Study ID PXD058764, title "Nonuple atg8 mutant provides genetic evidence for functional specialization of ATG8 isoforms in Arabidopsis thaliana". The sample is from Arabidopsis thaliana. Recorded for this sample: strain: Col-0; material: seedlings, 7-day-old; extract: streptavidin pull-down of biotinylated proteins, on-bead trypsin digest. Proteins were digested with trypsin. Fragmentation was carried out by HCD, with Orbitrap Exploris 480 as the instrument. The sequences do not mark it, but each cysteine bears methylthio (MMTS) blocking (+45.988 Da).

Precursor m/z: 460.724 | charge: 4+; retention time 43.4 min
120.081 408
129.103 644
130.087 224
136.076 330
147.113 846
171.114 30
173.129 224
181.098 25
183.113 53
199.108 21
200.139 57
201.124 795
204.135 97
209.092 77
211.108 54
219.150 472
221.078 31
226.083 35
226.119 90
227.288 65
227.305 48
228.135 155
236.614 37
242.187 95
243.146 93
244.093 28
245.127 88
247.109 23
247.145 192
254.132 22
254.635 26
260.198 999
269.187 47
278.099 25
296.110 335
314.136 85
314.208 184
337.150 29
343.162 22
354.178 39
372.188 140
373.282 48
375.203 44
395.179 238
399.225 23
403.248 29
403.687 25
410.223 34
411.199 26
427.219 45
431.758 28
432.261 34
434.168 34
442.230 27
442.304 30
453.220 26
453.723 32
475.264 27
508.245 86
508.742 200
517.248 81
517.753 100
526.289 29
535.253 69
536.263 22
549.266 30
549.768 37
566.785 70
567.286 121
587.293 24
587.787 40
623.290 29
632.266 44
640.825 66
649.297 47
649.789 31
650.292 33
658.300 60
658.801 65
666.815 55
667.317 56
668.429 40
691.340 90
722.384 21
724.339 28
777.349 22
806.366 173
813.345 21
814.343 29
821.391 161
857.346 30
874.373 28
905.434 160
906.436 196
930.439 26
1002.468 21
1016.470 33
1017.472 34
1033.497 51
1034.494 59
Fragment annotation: 147.113 y1+ +K | 296.110 y2+ +C | 395.179 y3+ +V | 254.635 y4++ +I | 623.290 y5+ +D | 724.339 y6+ +T | 821.391 y7+ +P | 411.199 y7++ | 243.146 b2+ +KN | 372.188 b3+ +E | 535.253 b4+ +Y | 649.297 b5+ +N | 777.349 b6+ +Q | 666.815 b11++ | 129.103 y1-H2O+ | 130.087 y1-NH3+ | 278.099 y2-H2O+ | 587.293 y10-H2O++ | 587.787 y10-NH3++ | 226.119 b2-NH3+ | 354.178 b3-H2O+ | 632.266 b5-NH3+ | 874.373 b7-NH3+ | 1002.468 b8-NH3+ | 549.768 b9-H2O++ | 658.300 b11-NH3++ | 314.136 int. PTD | 427.219 int. PTDI | 442.230 int. KPTD | 526.289 int. PTDIV | 136.076 imm Y | 658.801 b11-NH3++ M+1 | 667.317 b11++ M+1
Best hit: KNEYNQNKPTDIVCK - firm
Modified residues: only the fixed ones
Chemical formula: C77H126N22O26S2
Monoisotopic mass: 1838.8655 Da
Share of listed intensity explained: 38%
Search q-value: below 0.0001
Order not fixed by the main ion series: K1-N2, N7-K8